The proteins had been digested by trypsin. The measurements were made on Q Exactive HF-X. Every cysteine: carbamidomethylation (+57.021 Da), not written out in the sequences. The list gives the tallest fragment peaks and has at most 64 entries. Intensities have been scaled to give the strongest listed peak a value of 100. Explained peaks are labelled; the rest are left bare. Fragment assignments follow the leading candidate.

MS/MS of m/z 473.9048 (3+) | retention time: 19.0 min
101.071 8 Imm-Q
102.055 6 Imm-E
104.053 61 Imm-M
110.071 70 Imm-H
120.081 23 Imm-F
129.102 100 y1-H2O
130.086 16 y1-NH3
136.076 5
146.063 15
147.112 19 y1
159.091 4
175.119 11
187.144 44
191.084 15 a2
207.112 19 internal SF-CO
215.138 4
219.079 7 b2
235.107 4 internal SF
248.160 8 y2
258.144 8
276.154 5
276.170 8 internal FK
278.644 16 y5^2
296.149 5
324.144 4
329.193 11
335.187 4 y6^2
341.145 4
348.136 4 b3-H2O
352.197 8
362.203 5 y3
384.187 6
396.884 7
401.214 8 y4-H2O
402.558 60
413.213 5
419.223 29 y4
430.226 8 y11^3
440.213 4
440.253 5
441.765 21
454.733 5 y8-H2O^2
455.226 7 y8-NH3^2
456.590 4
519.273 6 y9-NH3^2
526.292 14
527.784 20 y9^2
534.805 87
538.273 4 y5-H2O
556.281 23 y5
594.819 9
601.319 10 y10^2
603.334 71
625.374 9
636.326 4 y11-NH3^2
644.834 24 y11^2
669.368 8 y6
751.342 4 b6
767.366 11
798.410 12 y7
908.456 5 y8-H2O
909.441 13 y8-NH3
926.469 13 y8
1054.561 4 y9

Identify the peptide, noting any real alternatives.
MSFKQELHGNTK
How sure: 99%
Alternative assignments: -